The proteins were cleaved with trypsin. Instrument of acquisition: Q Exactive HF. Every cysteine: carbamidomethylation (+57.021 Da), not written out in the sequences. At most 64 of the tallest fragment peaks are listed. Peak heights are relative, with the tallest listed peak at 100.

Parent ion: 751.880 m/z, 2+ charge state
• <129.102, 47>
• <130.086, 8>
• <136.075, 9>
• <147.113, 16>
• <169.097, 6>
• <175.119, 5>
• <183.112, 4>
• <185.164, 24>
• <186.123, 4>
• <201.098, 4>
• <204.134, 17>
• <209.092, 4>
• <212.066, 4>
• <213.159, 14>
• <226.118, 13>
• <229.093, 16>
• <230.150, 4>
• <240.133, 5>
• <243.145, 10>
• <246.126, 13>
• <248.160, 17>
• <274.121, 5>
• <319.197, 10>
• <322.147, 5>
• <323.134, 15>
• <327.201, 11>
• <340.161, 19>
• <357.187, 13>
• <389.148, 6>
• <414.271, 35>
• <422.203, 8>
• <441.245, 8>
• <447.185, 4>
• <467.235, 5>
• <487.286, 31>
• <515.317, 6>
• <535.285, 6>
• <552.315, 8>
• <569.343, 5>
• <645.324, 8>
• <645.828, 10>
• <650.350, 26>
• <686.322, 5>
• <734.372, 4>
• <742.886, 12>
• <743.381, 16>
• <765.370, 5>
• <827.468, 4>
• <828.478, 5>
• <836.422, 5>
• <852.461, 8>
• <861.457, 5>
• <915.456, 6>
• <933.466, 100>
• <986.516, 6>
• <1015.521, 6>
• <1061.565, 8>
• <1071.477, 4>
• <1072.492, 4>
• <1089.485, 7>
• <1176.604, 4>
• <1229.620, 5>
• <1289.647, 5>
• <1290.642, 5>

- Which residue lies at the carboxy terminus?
  Lysine (K).

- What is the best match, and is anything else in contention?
  CLDKNDELTPLGK
Match confidence: 0.99

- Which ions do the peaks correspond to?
  129.102 y1-H2O+, 414.271 y4+, 204.134 y2+, 147.113 y1+, 246.126 a2+, 130.086 y1-NH3+, 1089.485 b9+, 389.148 b3+, 986.516 y9+, 515.317 y5+, 274.121 b2+, 186.123 y2-H2O+, 1071.477 b9-H2O+